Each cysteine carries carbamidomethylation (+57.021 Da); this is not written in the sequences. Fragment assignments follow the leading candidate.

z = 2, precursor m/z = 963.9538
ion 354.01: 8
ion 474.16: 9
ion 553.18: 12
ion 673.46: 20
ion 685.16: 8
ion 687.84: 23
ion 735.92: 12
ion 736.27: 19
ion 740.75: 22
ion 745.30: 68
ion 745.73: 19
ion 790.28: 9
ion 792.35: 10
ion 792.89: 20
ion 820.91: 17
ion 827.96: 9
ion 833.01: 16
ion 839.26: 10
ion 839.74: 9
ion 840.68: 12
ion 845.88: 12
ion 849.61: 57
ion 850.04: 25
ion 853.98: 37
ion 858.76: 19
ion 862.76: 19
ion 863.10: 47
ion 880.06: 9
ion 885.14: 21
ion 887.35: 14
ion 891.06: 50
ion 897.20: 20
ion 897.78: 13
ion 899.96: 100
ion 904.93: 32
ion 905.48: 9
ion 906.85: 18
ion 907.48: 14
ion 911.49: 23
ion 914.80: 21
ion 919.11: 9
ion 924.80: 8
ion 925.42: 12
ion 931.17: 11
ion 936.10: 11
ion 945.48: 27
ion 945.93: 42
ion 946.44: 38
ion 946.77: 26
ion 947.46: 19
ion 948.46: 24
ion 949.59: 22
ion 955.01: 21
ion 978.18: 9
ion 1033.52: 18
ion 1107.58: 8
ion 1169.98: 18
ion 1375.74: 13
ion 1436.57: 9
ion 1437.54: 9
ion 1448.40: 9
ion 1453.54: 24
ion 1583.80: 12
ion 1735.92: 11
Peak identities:
y5 553.18
y10 1107.58
y15^2+ 863.10
b4 474.16
b6 673.46
b13^2+ 745.30
b16^2+ 891.06
a7 792.35
parent-H2O^2+ 955.01
Ranked matches:
#1 SDRDAKFERPGDDFSGK, very strong, 99%
Mods: none
Elemental formula: C81H123N25O30
Precursor neutral mass: 1925.893 Da
Order not fixed by the main ion series: S1-D2, R3-D4, A5-K6, E8-D12, F14-G16

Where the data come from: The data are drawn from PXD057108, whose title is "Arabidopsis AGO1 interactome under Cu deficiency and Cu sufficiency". organism=Arabidopsis thaliana. Experimental condition: strain: Col-0; material: seedlings; time: 12 days growth; extract: Strep-Tactin affinity purification of TST-AGO1 complexes. Digestion of the proteins employed trypsin. Instrument = Orbitrap Fusion; fragmentation = CID. Low-resolution MS/MS; allow 0.5 m/z on fragment masses.